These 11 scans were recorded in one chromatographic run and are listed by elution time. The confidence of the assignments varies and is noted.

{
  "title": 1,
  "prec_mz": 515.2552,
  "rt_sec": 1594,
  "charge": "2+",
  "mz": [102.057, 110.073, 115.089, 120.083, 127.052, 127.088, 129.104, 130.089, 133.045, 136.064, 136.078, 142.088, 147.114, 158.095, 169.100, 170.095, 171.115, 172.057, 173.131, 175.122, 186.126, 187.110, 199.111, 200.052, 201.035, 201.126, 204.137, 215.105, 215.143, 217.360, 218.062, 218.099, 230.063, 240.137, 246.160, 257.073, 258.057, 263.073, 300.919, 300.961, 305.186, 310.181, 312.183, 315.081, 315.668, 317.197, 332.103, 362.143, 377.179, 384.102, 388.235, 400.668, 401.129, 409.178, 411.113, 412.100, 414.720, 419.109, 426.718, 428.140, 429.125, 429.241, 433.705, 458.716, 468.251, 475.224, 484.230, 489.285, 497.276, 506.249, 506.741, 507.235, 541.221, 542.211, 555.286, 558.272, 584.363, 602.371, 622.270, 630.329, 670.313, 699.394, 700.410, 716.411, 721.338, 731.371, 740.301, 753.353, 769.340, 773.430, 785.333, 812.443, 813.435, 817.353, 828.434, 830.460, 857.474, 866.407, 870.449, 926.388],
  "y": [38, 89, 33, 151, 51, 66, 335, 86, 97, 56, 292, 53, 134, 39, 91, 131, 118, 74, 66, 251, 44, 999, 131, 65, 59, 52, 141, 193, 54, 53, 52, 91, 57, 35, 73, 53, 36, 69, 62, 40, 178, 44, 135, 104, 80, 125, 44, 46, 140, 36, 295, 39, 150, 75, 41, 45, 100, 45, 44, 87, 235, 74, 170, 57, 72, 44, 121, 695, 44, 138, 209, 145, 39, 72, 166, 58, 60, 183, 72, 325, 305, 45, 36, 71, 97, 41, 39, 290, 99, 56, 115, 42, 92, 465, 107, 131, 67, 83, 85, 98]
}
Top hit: no peptide assigned

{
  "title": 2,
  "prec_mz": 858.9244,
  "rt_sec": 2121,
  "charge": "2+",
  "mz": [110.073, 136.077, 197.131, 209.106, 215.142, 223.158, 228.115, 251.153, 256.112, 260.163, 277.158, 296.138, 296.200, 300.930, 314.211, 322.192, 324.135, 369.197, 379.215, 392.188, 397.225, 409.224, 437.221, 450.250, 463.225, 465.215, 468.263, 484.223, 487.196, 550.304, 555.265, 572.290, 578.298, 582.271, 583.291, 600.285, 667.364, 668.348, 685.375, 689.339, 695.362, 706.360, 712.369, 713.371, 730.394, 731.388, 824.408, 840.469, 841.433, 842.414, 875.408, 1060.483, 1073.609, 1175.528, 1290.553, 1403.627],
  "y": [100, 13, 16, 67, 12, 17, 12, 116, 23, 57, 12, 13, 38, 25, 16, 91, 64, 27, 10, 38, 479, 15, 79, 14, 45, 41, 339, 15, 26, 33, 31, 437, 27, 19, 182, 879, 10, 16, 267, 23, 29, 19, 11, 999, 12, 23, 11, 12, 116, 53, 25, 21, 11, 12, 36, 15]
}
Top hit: ITVIDN[Deamidated]GQGEGSGAGANR [leaning]
Identified fragments:
197.131 → b2-H2O
215.142 → b2
296.200 → b3-H2O
314.211 → b3
689.339 → y8
875.408 → y10
1060.483 → y12
1175.528 → y13
1290.553 → y14
1403.627 → y15

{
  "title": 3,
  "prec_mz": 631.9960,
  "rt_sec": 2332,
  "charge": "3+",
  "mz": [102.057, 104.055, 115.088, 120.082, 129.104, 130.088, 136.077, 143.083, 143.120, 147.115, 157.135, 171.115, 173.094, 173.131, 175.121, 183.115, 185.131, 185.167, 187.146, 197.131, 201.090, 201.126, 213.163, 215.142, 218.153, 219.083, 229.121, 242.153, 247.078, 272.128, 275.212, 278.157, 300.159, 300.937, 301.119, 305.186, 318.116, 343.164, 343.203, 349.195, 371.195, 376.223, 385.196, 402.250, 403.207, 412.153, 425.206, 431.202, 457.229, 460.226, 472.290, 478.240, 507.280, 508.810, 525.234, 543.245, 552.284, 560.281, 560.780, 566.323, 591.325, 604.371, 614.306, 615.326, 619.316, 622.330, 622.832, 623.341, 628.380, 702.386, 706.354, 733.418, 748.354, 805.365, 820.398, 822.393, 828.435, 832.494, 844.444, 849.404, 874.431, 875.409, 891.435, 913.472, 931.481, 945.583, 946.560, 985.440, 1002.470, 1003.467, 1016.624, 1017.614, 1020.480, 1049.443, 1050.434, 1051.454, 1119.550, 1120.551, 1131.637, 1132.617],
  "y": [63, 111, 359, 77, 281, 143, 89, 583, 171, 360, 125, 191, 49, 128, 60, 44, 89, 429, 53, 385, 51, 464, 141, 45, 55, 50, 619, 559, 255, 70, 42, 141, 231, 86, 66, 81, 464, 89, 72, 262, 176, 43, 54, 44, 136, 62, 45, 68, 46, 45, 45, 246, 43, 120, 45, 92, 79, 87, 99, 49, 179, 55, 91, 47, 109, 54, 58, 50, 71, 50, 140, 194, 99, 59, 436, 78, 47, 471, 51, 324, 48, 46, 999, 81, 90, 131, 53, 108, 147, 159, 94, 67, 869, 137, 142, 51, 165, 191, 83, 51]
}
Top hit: KELASVTDSITENEASAK via the M+1 peak [fairly confident]
Order taken from the database: K1-V6, T7-D8, N13-E14
Identified fragments:
102.057 → imm E
129.104 → y1-H2O
130.088 → y1-NH3
147.115 → y1
201.126 → y2-NH3
218.153 → y2
305.186 → y3
376.223 → y4
425.206 → y8²⁺
619.316 → y6
628.380 → b6
748.354 → y7
844.444 → b8
849.404 → y8
874.431 → y17-NH3²⁺
913.472 → b9-H2O
931.481 → b9

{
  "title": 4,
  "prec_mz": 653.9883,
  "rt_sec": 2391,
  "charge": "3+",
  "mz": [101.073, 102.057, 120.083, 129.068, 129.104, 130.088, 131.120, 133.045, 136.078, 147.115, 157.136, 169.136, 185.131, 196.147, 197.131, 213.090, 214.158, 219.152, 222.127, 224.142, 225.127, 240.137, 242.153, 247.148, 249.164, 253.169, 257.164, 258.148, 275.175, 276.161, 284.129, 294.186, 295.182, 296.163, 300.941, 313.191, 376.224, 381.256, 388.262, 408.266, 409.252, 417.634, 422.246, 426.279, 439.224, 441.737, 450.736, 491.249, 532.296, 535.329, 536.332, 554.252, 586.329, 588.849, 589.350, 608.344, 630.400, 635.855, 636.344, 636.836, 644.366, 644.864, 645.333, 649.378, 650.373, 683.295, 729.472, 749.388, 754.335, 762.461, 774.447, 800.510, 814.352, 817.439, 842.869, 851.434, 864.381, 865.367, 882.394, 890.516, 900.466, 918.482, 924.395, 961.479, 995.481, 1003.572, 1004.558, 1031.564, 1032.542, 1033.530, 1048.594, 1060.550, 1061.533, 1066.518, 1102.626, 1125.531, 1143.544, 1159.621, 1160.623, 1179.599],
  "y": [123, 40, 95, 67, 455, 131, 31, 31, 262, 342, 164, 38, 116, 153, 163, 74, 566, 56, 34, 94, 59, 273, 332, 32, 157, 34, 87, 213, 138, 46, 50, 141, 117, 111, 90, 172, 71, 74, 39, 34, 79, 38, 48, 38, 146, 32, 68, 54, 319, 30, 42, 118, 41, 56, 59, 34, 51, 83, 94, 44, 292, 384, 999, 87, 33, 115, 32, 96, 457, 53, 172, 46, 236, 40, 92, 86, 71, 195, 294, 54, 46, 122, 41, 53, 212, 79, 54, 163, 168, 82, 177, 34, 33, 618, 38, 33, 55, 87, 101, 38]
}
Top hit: KISEQYPDAIC[Carbamidomethyl]YDAGTK via the M+1 peak [leaning]
Identified fragments:
101.073 → imm Q
102.057 → imm E
129.104 → y1-H2O
130.088 → y1-NH3
133.045 → imm C(cam)
136.078 → imm Y
147.115 → y1
376.224 → y4
491.249 → y5
586.329 → b5
749.388 → b6
814.352 → y7
961.479 → b8

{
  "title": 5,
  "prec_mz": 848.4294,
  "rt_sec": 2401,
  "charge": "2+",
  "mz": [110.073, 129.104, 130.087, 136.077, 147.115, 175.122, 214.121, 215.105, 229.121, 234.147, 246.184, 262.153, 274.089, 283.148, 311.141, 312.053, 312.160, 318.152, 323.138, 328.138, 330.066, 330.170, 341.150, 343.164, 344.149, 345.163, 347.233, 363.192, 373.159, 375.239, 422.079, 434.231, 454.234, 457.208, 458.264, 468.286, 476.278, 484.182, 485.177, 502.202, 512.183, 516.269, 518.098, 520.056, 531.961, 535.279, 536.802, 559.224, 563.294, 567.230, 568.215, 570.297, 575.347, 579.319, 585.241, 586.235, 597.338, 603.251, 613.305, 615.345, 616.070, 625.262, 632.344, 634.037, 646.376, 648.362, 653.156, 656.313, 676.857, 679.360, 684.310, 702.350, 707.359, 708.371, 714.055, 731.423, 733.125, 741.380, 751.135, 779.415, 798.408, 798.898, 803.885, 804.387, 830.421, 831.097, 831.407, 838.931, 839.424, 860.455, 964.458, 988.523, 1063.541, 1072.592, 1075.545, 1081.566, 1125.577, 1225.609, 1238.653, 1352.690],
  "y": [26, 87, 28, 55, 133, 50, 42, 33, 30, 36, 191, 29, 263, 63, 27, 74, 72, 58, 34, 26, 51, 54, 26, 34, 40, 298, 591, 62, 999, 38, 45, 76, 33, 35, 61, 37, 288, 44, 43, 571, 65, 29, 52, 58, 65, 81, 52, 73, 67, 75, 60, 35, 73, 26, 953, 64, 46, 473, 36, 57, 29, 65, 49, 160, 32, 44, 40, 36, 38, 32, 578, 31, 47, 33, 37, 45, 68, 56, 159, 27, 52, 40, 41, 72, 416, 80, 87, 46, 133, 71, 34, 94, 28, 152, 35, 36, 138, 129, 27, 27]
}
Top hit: VNENLHQEVQELSR via the M+1 peak [fairly confident]
Order taken from the database: Q10-E11
Identified fragments:
110.073 → imm H
175.122 → y1
214.121 → b2
262.153 → y2
343.164 → b3
375.239 → y3
457.208 → b4
563.294 → y9²⁺
570.297 → b5
632.344 → y5
676.857 → y11²⁺
679.360 → a6
707.359 → b6
731.423 → y6
741.380 → y12²⁺
798.408 → y13²⁺
838.931 → precursor-H2O²⁺
839.424 → precursor-NH3²⁺
860.455 → y7
964.458 → b8
988.523 → y8
1063.541 → b9
1125.577 → y9
1238.653 → y10
1352.690 → y11

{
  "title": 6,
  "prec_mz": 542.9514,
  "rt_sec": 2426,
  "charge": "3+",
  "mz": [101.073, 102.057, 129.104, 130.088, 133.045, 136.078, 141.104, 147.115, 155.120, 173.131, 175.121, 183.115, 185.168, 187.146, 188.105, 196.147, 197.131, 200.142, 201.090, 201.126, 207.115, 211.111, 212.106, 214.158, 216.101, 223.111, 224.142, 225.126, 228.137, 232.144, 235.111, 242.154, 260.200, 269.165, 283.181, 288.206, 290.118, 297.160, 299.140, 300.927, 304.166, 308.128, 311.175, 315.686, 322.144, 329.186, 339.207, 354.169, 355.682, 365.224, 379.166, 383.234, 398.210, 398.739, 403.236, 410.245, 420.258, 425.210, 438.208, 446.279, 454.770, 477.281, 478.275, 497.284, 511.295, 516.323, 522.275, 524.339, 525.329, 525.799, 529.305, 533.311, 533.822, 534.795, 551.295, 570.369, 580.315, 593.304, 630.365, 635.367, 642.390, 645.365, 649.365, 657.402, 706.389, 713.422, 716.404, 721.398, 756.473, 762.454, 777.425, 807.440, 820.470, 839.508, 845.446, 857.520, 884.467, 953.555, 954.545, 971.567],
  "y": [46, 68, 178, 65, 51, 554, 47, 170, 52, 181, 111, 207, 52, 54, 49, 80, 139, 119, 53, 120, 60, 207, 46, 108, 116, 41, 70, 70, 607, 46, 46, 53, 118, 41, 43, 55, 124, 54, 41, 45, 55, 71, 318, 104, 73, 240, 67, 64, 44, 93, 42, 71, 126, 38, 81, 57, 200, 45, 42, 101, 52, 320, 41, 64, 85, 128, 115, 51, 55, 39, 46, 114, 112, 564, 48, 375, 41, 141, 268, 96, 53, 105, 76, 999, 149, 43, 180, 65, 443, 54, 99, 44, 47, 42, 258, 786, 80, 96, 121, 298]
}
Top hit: KMVYISC[Carbamidomethyl]NPSTLGR via the M+1 peak [fairly confident]
Order taken from the database: K1-I5, S6-N8, T11-L12
Identified fragments:
133.045 → imm C(cam)
136.078 → imm Y
175.121 → y1
232.144 → y2
315.686 → y6²⁺
446.279 → y4
533.311 → y5
630.365 → y6
635.367 → b5

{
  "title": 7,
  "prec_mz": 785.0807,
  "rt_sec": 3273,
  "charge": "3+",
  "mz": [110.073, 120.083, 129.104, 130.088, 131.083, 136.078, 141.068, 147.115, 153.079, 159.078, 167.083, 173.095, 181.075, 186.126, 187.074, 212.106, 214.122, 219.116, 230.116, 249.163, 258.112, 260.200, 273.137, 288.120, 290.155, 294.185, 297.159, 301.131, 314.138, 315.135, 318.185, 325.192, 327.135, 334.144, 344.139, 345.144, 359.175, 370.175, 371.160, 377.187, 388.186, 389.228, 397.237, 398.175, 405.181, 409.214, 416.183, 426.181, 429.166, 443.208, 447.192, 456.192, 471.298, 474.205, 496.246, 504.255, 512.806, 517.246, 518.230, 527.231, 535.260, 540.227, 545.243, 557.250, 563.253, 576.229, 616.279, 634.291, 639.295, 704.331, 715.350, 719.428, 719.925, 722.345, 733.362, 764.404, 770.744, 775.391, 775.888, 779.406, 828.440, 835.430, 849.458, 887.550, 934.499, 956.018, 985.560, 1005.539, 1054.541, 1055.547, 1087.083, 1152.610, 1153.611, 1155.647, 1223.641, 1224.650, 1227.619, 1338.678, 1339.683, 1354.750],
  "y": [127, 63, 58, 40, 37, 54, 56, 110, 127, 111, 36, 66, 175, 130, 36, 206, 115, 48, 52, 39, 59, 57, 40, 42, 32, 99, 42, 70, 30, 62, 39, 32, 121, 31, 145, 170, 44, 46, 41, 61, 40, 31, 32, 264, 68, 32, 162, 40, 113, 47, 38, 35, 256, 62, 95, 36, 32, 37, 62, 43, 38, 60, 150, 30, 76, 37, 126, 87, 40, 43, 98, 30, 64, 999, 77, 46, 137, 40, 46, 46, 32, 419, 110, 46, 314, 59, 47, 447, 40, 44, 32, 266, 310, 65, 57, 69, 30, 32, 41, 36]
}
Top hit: [Carbamyl]-HYVNVGIATDTDHGLFVPNIK [fairly confident]
Order taken from the database: G6-I7, A8-D12, G14-V17, P18-N19
Identified fragments:
110.073 → imm H
120.083 → imm F
129.104 → y1-H2O
130.088 → y1-NH3
136.078 → imm Y
147.115 → y1
153.079 → a1
181.075 → b1
260.200 → y2
318.185 → int GLF
325.192 → int PNI
344.139 → b2
377.187 → int YVN
443.208 → b3
471.298 → y4
512.806 → y9²⁺
540.227 → b4-NH3
557.250 → b4
639.295 → b5-NH3
764.404 → y14²⁺
779.406 → precursor-NH3³⁺
849.458 → y16²⁺
887.550 → y8
956.018 → y18²⁺
1087.083 → y20²⁺
1338.678 → y12-NH3
1339.683 → y12-NH3 13C

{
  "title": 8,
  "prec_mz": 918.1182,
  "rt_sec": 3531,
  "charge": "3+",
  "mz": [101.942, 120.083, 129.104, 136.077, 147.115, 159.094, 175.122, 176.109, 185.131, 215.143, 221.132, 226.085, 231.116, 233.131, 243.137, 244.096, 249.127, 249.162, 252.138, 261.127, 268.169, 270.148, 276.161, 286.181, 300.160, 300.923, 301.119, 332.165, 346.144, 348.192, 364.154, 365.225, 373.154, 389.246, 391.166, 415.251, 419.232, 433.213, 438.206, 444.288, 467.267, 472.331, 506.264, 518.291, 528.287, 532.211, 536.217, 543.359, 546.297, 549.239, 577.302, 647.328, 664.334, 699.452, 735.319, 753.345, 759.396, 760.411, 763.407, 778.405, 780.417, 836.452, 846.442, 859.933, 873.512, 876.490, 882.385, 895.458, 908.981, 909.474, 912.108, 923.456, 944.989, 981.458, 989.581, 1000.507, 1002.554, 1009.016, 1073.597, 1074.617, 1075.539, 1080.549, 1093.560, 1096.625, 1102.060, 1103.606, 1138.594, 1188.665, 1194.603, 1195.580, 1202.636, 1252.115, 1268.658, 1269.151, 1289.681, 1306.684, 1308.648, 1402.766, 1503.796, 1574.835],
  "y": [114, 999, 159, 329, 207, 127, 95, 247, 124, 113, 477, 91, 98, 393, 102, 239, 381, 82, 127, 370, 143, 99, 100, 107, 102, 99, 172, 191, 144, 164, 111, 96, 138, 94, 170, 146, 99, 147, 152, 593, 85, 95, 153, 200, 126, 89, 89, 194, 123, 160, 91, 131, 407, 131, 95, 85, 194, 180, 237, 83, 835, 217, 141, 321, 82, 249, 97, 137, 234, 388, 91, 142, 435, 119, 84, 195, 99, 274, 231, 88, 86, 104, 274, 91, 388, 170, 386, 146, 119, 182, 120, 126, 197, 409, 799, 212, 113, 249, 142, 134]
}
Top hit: FTDGQWQAVYEEGHNILVSASAGSGK via the M+1 peak [confident]
Order taken from the database: F1-T2, G4-Q5, E11-N15, G23-G25
Identified fragments:
120.083 → imm F
129.104 → y1-H2O
136.077 → imm Y
147.115 → y1
159.094 → imm W
221.132 → a2
231.116 → b2-H2O
249.127 → b2
301.119 → int DGQ
346.144 → b3-H2O
348.192 → y4
364.154 → b3
419.232 → y5
506.264 → y6
532.211 → b5-NH3
549.239 → b5
577.302 → y7
664.334 → y8
735.319 → b6
763.407 → y9
778.405 → y16²⁺
859.933 → y17²⁺
876.490 → y10
909.474 → y18²⁺
912.108 → precursor-NH3³⁺
944.989 → y19²⁺
989.581 → y11
1000.507 → y20-NH3²⁺
1009.016 → y20²⁺
1102.060 → y21²⁺
1194.603 → y23²⁺
1252.115 → y24²⁺

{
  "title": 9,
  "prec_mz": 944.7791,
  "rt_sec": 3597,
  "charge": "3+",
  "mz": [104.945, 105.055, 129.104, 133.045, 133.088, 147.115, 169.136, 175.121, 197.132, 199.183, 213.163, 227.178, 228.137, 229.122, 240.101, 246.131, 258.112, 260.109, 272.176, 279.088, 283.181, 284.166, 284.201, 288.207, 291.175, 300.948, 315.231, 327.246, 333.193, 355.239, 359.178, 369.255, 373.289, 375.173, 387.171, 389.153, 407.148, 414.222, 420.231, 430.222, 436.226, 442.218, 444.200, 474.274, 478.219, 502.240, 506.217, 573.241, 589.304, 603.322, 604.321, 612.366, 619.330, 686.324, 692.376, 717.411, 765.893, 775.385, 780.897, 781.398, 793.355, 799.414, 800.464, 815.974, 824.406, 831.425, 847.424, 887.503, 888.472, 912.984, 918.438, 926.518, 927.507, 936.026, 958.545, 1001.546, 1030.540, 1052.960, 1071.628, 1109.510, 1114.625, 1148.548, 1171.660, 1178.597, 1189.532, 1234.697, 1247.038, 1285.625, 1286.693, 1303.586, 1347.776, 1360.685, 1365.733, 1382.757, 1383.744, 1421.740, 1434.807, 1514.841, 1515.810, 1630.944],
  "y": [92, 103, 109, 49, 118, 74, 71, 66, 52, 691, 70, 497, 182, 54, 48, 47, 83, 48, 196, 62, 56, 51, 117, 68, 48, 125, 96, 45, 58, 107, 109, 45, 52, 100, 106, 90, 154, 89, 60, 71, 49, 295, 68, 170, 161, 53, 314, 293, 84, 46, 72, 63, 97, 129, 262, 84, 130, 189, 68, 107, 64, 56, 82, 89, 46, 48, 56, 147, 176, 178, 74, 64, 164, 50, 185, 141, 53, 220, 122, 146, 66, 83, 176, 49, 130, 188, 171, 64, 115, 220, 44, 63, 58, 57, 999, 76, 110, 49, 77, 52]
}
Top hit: LILDC[Carbamidomethyl]LN[Ammonia-loss]GDSTNFTHWDEVAQSWK [leaning]; alternatively LILDC[Carbamidomethyl]LNGDSTN[Ammonia-loss]FTHWDEVAQSWK [doubtful]
Identified fragments under the best match:
129.104 → y1-H2O
133.045 → imm C(cam)
147.115 → y1
199.183 → a2
227.178 → b2
333.193 → y2
389.153 → int LDC[Carbamidomethyl]
420.231 → y3
502.240 → int ILDC[Carbamidomethyl]
619.330 → y5
824.406 → y13²⁺
847.424 → y7
918.438 → y15²⁺
1052.960 → y18²⁺
1109.510 → y19²⁺
1148.548 → y9
1189.532 → y20²⁺
1247.038 → y21²⁺
1285.625 → y10
1303.586 → y22²⁺

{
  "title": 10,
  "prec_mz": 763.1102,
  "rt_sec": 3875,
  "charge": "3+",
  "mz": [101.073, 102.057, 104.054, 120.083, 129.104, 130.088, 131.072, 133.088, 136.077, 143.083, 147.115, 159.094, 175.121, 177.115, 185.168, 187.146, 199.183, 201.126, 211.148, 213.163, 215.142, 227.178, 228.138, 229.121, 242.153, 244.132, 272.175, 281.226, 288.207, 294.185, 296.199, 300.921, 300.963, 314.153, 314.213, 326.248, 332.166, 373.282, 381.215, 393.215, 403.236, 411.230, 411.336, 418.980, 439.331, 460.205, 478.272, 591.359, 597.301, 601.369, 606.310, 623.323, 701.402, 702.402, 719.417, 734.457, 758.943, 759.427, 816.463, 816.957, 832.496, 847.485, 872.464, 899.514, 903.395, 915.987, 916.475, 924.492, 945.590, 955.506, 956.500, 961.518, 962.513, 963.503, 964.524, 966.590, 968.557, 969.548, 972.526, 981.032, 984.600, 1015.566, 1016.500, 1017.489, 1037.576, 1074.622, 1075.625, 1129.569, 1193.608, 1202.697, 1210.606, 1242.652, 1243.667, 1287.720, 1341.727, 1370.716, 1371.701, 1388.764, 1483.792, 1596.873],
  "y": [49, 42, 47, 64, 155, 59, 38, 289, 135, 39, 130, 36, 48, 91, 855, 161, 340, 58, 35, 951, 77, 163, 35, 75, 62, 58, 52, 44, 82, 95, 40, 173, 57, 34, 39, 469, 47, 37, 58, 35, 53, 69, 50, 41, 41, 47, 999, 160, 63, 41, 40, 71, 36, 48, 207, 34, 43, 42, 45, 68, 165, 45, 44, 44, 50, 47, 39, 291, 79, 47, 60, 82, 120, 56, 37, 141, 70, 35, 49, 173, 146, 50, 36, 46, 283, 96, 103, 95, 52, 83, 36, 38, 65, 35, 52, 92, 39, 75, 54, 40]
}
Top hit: LVLISEDKWQELLQIPSFK via the M+1 peak [confident]
Order taken from the database: L1-V2, S5-E6
Identified fragments:
101.073 → imm Q
102.057 → imm E
120.083 → imm F
129.104 → y1-H2O
130.088 → y1-NH3
147.115 → y1
159.094 → imm W
185.168 → a2
199.183 → int LI-CO
201.126 → int IS
211.148 → int IP
213.163 → b2
227.178 → int LI
242.153 → int LQ
244.132 → int DK
294.185 → y2
296.199 → int LIS-H2O
314.153 → int PSF-H2O
314.213 → int LIS
326.248 → b3
332.166 → int PSF
381.215 → y3
411.336 → a4
439.331 → b4
478.272 → y4
591.359 → y5
701.402 → y6-H2O
702.402 → y6-H2O 13C
719.417 → y6
758.943 → y12²⁺
816.463 → y13²⁺
832.496 → y7
872.464 → y14-NH3²⁺
915.987 → y15-NH3²⁺
924.492 → y15²⁺
945.590 → y8
972.526 → y16-NH3²⁺
981.032 → y16²⁺
1037.576 → y17²⁺
1074.622 → y9
1075.625 → y9 13C
1202.697 → y10
1341.727 → b11
1388.764 → y11

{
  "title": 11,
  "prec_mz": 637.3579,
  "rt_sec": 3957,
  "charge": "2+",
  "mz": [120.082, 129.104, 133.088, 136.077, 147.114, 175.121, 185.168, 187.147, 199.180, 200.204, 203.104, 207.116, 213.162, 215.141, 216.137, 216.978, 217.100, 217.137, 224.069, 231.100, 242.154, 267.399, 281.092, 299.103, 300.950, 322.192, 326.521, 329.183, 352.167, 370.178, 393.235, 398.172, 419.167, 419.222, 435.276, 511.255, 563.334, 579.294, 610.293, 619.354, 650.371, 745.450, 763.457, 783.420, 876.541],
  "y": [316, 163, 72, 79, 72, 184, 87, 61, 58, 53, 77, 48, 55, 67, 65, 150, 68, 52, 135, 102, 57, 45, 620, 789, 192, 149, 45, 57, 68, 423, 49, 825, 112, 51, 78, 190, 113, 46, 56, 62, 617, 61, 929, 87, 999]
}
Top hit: GN[Ammonia-loss]SGVILSQLFR [leaning]
Identified fragments:
120.082 → imm F
175.121 → y1
185.168 → int VI-CO
213.162 → int VI
224.069 → b3-H2O
242.154 → int QL
281.092 → b4-H2O
299.103 → b4
322.192 → y2
370.178 → a5
398.172 → b5
435.276 → y3
511.255 → b6
563.334 → y4
650.371 → y5
745.450 → y6-H2O
763.457 → y6
876.541 → y7

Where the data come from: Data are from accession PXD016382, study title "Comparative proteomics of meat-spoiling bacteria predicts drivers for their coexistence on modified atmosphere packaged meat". The sample: material: bacterial cells; medium: meat simulation medium; time: exponential growth phase. The peptides result from digestion with trypsin. Mass spectrometer Q Exactive HF-X, fragmentation HCD.